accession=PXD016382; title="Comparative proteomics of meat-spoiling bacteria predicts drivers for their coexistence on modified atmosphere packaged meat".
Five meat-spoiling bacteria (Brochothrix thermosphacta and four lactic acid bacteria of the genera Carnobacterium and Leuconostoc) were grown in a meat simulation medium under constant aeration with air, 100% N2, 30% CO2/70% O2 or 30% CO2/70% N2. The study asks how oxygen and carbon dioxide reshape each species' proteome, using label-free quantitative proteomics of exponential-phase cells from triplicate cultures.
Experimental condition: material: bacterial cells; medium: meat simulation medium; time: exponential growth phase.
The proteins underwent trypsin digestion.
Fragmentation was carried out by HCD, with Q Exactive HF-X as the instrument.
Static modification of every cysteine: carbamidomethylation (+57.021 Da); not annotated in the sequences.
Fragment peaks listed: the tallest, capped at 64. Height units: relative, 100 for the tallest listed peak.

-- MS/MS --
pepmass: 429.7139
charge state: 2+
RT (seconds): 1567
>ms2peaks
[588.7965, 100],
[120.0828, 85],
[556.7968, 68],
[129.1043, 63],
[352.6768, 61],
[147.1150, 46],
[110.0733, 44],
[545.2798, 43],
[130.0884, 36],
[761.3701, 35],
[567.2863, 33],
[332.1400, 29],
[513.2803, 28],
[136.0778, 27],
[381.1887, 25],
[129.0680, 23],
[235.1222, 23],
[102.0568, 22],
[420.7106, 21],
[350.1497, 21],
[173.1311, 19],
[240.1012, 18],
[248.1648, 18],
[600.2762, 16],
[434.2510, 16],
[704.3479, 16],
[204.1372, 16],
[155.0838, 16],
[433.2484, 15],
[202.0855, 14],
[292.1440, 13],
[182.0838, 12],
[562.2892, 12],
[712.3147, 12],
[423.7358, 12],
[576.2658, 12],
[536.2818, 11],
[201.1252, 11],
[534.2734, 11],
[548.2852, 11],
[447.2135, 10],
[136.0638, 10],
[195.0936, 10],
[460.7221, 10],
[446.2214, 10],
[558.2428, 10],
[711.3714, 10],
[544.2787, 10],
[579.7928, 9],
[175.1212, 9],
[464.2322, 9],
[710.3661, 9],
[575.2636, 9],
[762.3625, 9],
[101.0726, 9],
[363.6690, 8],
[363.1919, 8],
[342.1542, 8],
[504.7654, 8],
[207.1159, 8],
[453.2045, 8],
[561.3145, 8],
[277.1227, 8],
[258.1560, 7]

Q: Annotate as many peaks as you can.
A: 147.1150 [y(1)+], 363.1919 [y(3)+], 567.2863 [y(5)+], 704.3479 [y(6)+], 352.6768 [y(6)++], 761.3701 [y(7)+], 381.1887 [y(7)++], 155.0838 [b(2)+], 292.1440 [b(3)+], 712.3147 [b(7)+], 129.1043 [y(1)-H2O+], 130.0884 [y(1)-NH3+], 420.7106 [prec-H2O++], 102.0568 [imm(E)], 110.0733 [imm(H)], 120.0828 [imm(F)]

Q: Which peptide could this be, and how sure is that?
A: PGHGFSEK - confident, 98%

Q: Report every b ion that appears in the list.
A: b2, b3 and b7.

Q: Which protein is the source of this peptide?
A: Glycerol-3-phosphate dehydrogenase (glpD, A0A2X0PVG8, Brochothrix thermosphacta), residues 396 to 403 (other genes whose proteins hold it: 1).

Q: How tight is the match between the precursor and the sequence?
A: Calc. m/z 429.7089, error +11.7 ppm.

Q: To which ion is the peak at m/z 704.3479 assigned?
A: m/z 704.3479: y(6)+, the last 6 residues (HGFSEK), charge 1+.